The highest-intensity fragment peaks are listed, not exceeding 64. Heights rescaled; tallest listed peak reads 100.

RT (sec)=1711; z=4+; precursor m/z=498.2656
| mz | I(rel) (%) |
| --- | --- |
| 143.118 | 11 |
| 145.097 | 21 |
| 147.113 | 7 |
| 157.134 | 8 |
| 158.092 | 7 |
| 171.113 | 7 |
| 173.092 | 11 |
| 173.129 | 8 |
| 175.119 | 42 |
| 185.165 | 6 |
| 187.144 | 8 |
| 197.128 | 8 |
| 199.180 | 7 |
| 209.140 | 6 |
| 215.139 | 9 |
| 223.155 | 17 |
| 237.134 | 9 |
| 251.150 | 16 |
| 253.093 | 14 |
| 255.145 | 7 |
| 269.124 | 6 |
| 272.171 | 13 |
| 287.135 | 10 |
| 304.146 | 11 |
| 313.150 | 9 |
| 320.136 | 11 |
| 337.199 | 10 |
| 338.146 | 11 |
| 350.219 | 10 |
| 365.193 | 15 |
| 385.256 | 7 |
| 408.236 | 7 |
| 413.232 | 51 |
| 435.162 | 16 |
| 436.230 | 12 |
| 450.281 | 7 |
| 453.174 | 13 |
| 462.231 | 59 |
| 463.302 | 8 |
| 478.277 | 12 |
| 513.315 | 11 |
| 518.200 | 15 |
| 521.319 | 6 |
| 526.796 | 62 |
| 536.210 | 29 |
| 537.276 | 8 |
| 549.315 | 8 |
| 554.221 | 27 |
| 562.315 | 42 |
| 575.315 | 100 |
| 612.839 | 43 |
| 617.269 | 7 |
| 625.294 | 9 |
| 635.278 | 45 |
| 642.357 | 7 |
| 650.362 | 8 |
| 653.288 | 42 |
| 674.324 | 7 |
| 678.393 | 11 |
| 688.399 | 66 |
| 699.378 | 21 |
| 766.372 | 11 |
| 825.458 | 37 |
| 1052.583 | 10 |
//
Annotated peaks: 175.119 y1; 462.231 y4; 575.315 y5; 688.399 y6; 825.458 y7; 413.232 y7^2; 1052.583 y10; 526.796 y10^2; 562.315 y11^2; 612.839 y12^2; 338.146 b3; 453.174 b4; 554.221 b5; 653.288 b6; 766.372 b7; 158.092 y1-17; 287.135 y2-17; 320.136 b3-18; 435.162 b4-18; 536.210 b5-18; 635.278 b6-18; 173.092 a2; 625.294 a6; 143.118 internal GL-28; 171.113 internal GL; 187.144 internal LT-28; 197.128 internal LT-18; 215.139 internal LT; 223.155 internal LH-28; 251.150 internal LH; 253.093 internal HD; 365.193 internal GGLH
Top hit: EAHDTVLTAGGLHIIGTER
Confidence in the match: firm
Other contenders: none
Modified residues: none | Formula: C85H140N26O29 | Calculated mass: 1989.0280 Da | Share of listed intensity explained: 74% | Cleavages seen: 12 of 18 | Protein: Protein translocase subunit SecA (secA, B6ELG8) | Position in protein: 543-561 | Protein's organism: Aliivibrio salmonicida | Observed mass: 1989.033 Da

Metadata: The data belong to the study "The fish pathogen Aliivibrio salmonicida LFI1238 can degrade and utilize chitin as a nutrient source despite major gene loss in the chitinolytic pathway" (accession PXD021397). The biological material was derived from Aliivibrio salmonicida LFI1238. Sample details: strain: LFI1238; medium: minimal medium with 1% beta-chitin as sole carbon source; time: mid-exponential phase. Enzymatic digestion was performed using trypsin. The measurements used Q Exactive as the mass spectrometer and HCD for fragmentation.